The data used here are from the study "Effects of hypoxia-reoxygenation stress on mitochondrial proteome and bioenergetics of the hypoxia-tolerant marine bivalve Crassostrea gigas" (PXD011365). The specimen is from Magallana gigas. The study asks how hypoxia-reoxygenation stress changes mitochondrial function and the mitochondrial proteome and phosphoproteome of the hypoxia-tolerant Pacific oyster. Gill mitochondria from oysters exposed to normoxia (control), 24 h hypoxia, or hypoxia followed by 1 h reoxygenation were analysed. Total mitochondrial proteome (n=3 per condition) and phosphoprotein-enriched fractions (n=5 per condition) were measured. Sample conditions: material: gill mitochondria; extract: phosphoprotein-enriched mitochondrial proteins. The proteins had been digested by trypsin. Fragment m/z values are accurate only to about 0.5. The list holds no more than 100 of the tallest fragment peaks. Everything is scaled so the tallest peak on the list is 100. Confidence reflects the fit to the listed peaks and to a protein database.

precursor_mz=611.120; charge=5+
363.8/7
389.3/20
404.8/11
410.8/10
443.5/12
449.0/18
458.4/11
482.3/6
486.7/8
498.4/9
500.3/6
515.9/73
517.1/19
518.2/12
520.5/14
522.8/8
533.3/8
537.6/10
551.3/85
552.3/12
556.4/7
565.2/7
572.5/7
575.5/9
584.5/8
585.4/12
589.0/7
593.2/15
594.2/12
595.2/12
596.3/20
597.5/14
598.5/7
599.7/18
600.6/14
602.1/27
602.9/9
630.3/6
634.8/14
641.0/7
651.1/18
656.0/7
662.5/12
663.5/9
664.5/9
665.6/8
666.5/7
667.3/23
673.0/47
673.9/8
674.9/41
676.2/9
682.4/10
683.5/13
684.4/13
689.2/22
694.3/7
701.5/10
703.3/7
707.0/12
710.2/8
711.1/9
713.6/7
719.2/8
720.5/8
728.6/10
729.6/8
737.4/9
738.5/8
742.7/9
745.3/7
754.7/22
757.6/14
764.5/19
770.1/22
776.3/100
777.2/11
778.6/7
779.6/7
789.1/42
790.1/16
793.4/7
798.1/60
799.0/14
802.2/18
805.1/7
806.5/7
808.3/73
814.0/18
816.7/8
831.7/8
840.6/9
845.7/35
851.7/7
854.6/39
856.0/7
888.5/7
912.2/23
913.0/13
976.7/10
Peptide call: KLEELLGDVHIEMSLDQADRELQLTR 98%
Modifications: none
Calculated mass: 3050.5706 Da
Backbone bonds with an ion: 9 of 25
Protein: NADH dehydrogenase [ubiquinone] 1 alpha subcomplex subunit 5 (A0A8W8L022)
Residues whose order the peaks leave open: K1-L6, G7-M13, D19-E21, L22-Q23, L24-R26
Ions assigned: 389.3 y3; 482.3 b4-H2O; 515.9 y13³⁺ or y8²⁺; 551.3 y9²⁺; 630.3 y5; 673.0 y11²⁺; 674.9 b18³⁺; 754.7 b13²⁺; 776.3 y20³⁺; 789.1 b14-H2O²⁺; 798.1 b14²⁺; 808.3 b21³⁺; 854.6 b15²⁺; 912.2 b16²⁺